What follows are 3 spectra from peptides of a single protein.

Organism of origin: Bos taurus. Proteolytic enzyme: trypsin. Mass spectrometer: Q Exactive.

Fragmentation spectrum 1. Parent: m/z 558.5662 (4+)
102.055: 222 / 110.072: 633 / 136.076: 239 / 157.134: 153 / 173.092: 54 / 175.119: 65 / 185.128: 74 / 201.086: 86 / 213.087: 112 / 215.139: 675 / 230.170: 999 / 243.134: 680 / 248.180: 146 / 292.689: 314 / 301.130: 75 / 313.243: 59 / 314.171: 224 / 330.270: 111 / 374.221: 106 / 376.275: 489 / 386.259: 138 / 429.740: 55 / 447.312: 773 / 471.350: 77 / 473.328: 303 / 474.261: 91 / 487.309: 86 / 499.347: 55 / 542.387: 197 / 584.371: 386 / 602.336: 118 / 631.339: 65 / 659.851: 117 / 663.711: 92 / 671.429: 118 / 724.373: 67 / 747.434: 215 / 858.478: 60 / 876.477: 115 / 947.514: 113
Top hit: LEALK[TMT6plex]EGGGSLAEYHAK[TMT6plex] (near certain)
Assigned peaks: 230.170 [whole tag]; 447.312 [y2]; 243.134 [b2]; 215.139 [a2]; 110.072 [H immonium]; 376.275 [y1]; 584.371 [y3]; 292.689 [y3^2]; 136.076 [Y immonium]; 314.171 [b3]; 102.055 [E immonium]; 747.434 [y4]; 542.387 [ALK[TMT6plex] internal]; 157.134 [AL-CO internal]; 602.336 [y13^3]; 671.429 [EALK[TMT6plex] internal]; 659.851 [y11^2]; 876.477 [y5]; 947.514 [y6]; 374.221 [y4^2]; 663.711 [y15^3]; 474.261 [y6^2]; 201.086 [EA internal]; 487.309 [K[TMT6plex]E internal]; 471.350 [LK[TMT6plex] internal]; 301.130 [YH internal]; 185.128 [AL internal]; 724.373 [y12^2]; 631.339 [y10^2]; 429.740 [y5-H2O^2]; 173.092 [EA-CO internal]

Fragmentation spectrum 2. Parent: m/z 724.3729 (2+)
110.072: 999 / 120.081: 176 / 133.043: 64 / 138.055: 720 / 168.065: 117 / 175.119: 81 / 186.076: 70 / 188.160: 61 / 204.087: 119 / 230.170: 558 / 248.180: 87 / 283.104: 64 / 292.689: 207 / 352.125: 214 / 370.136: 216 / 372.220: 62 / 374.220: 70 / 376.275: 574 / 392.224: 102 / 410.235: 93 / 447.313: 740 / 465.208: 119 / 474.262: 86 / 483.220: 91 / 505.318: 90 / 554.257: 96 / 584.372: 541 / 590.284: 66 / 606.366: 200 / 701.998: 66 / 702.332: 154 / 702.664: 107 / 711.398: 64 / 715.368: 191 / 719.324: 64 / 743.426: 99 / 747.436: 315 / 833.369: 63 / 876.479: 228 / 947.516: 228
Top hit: EGGGSLAEYHAK[TMT6plex] (near certain)
Assigned peaks: 110.072 [H immonium]; 447.313 [y2]; 376.275 [y1]; 230.170 [whole tag]; 584.372 [y3]; 747.436 [y4]; 947.516 [y6]; 876.479 [y5]; 370.136 [b5-H2O]; 715.368 [prec-H2O^2]; 554.257 [b7-H2O]; 483.220 [b6-H2O]; 474.262 [y6^2]; 283.104 [b4-H2O]

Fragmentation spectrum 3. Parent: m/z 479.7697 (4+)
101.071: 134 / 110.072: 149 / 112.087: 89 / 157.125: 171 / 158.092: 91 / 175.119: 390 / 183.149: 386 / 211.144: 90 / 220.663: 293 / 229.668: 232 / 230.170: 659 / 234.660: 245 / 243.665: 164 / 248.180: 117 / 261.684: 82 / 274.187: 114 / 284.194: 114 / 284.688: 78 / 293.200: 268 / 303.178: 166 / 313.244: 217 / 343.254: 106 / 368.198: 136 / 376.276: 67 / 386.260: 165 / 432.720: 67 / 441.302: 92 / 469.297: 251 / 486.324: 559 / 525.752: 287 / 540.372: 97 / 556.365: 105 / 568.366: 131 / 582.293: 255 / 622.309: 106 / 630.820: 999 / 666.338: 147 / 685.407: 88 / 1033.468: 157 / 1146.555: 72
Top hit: QK[TMT6plex]VAPLGEEFREGAR (near certain)
Assigned peaks: 630.820 [y11^2]; 230.170 [whole tag]; 486.324 [b2]; 175.119 [y1]; 183.149 [PL-CO internal]; 525.752 [y9^2]; 293.200 [b3^2]; 582.293 [y10^2]; 469.297 [b2-NH3]; 234.660 [b2-H2O^2]; 303.178 [y3]; 243.665 [b2^2]; 1033.468 [y9-NH3]; 666.338 [y12^2]; 368.198 [y6^2]; 101.071 [a1]; 568.366 [b3-NH3]; 284.194 [b3-H2O^2]; 622.309 [y11-NH3^2]; 158.092 [y1-NH3]; 211.144 [PL internal]; 112.087 [R-NH3 immonium]; 284.688 [b3-NH3^2]; 1146.555 [y10-NH3]; 432.720 [y7^2]

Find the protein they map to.
Apolipoprotein A-I (APOA1, P15497).

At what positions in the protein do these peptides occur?
QKVAPLGEEFREGAR (140-154), LEALKEGGGSLAEYHAK (201-217), EGGGSLAEYHAK (206-217).

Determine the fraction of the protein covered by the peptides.
The sequence coverage is 32 of 265 residues, equal to 12%.